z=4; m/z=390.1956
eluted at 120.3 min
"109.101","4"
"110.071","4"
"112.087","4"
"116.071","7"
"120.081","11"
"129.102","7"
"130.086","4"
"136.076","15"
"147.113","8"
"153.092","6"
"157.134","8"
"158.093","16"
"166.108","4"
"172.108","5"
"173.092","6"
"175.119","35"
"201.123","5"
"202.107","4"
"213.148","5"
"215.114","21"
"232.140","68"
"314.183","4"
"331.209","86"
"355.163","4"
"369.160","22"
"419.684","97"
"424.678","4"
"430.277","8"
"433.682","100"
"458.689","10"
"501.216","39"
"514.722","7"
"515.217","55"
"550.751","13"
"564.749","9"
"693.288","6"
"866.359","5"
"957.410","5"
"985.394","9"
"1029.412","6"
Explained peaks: 175.119 (y(1) +R); 232.140 (y(2) +G); 331.209 (y(3) +V); 166.108 (y(3)^2); 430.277 (y(4) +V); 866.359 (b(8)); 1029.412 (b(9) +Y); 158.093 (y(1)-NH3); 215.114 (y(2)-NH3); 314.183 (y(3)-NH3); 157.134 (a(2)); 112.087 (immonium R-NH3); 136.076 (immonium Y)
Possible peptides:
1. ALGETLNEYVVVGR with a calcium ion in place of two protons (+37.947 Da); the site is not settled | tentative
Neutral mass: 1556.753 Da

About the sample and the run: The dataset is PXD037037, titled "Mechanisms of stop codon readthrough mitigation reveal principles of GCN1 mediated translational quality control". The study covers Caenorhabditis elegans and Homo sapiens. enzyme=trypsin. Run on Q Exactive HF, fragmented with HCD.